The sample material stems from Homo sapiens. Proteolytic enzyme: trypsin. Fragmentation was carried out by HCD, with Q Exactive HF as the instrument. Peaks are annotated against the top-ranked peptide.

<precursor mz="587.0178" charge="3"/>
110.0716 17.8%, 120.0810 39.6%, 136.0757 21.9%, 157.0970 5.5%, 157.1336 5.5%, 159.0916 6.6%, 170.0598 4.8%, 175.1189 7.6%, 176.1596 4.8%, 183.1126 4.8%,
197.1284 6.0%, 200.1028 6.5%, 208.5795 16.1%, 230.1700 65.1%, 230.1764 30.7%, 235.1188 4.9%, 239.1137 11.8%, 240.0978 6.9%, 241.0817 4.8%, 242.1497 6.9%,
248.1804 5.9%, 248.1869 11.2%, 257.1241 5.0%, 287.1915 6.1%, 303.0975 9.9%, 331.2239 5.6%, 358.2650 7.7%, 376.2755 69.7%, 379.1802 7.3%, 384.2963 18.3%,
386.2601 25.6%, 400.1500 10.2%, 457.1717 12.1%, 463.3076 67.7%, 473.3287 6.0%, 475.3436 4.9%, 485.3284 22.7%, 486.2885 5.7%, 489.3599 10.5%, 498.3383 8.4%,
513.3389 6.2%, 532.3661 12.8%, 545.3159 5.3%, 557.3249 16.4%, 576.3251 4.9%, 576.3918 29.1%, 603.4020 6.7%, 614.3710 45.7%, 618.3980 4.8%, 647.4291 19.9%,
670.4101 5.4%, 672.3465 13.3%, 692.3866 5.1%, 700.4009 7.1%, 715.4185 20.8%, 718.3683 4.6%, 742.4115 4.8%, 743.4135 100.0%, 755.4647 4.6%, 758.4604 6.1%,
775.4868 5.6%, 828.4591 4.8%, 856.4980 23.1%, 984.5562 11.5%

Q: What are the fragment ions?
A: y1 = 376.2755, y2 = 463.3076, y3 = 576.3918, y4 = 647.4291, y5 = 775.4868, b1 = 287.1915, b2 = 386.2601, b3 = 485.3284, b4 = 614.3710, b5 = 743.4135, b6 = 856.4980, b7 = 984.5562, y5-NH3 = 758.4604, a2 = 358.2650, a5 = 715.4185, internal QA = 200.1028, internal LQ = 242.1497, internal QQ = 257.1241, intact tag = 230.1700

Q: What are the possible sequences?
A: [TMT6plex]-GVVQ[Deamidated]ELQQAISK[TMT6plex] - almost certain

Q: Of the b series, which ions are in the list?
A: b1, b2, b3, b4, b5, b6 and b7.

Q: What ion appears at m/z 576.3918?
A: Identity of m/z 576.3918: y3 - the last 3 residues (ISK), charge 1+.

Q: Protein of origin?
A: Elongation factor 1-delta (EEF1D, P29692), residues 96 to 107.

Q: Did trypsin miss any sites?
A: No.